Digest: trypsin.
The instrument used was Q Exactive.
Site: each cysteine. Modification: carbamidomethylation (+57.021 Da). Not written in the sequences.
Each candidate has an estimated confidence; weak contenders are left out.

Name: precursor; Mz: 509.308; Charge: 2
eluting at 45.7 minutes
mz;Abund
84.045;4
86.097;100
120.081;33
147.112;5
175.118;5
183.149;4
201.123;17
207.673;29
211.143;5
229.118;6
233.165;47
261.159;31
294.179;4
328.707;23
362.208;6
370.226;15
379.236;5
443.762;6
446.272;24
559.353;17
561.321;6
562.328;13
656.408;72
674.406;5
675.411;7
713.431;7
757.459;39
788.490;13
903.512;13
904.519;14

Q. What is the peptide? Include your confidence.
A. LFTPLGLTR
Estimated probability: 0.99

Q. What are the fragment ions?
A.
ion	m/z
y1	175.118
y4	446.272
y5	559.353
y6	656.408
y6(2+)	328.707
y7	757.459
y7(2+)	379.236
y8	904.519
b2	261.159
b3	362.208
y7-18(2+)	370.226
y8-18(2+)	443.762
a2	233.165
int. PL-28	183.149
int. PL	211.143
imm. L/I	86.097
imm. F	120.081

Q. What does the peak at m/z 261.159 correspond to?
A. The peak at m/z 261.159 is assigned to b2, which represents the first 2 residues (LF), charge 1+.

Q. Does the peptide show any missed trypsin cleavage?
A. No, none.

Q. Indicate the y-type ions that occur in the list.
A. y1, y4, y5, y6, y7 and y8.

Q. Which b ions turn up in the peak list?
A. b2 and b3.